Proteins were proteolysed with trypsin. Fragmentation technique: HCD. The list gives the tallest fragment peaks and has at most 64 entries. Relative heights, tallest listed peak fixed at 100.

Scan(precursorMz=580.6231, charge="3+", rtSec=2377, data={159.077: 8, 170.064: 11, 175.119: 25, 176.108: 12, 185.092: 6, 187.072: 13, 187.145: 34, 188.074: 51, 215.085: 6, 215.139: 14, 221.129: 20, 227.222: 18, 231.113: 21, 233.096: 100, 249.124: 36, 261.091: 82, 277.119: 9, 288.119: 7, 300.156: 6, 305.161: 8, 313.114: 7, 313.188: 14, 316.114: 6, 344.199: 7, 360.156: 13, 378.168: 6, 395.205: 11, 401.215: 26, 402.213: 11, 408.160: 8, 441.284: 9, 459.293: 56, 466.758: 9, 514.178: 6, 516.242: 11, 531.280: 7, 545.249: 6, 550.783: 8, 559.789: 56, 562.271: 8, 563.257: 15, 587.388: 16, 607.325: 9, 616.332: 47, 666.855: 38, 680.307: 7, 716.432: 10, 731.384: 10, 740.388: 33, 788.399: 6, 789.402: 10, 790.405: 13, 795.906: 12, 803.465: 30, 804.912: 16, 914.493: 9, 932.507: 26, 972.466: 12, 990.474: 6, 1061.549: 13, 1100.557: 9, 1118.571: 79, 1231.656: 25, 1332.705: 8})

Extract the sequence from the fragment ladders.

The precursor's neutral mass is 1738.847 Da, given m/z 580.6231 and charge 3+.

Reading the y ions from the C-terminus, with water plus a proton (19.018) as the start:
y? 459.293: +440.275 = unidentified residues
y? 587.388: +128.095 = K
y? 716.432: +129.044 = E
y? 803.465: +87.033 = S
y? 932.507: +129.042 = E
y? 1061.549: +129.042 = E
y? 1118.571: +57.022 = G
y? 1231.656: +113.085 = L/I
y? 1332.705: +101.049 = T
Intact peptide (MH+) less the final y ion: 407.15 = unidentified residues

b-ion series, N-terminus onward, starting at 1.007 (a proton):
b2 261.091: +260.084 = a gap, perhaps E + M
b3 408.160: +147.069 = F

The steps fix [260.084 Da]FTLGEESEK[440.275 Da], where a mass stands for residues that they leave open. Mass does not tell L from I, so L stands for either.

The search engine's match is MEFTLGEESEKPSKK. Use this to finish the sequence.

Gap 260.084 -> ME (260.083)
Gap 440.275 -> PSKK (440.275)
The peptide's calculated mass is 1738.845 Da.

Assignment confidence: secure
Explained peaks:
* 159.08 = int GE-28
* 185.09 = int PS
* 187.07 = int GE
* 187.15 = int TL-28
* 215.14 = int TL
* 221.13 = int FT-28
* 231.11 = int FT-18
* 233.10 = a2
* 249.12 = int FT
* 261.09 = b2
* 277.12 = int EF
* 300.16 = int LGE
* 313.19 = int KPS
* 316.11 = int GEE
* 360.16 = int EFT-18
* 378.17 = int EFT
* 408.16 = b3
* 441.28 = y4-18
* 459.29 = y4
* 466.76 = y8^2
* 531.28 = y9^2
* 550.78 = y10-18^2
* 559.79 = y10^2
* 587.39 = y5
* 607.33 = y11-18^2
* 616.33 = y11^2
* 666.86 = y12^2
* 716.43 = y6
* 731.38 = y13-18^2
* 740.39 = y13^2
* 795.91 = y14-18^2
* 803.47 = y7
* 804.91 = y14^2
* 914.49 = y8-18
* 932.51 = y8
* 1061.55 = y9
* 1100.56 = y10-18
* 1118.57 = y10
* 1231.66 = y11
* 1332.71 = y12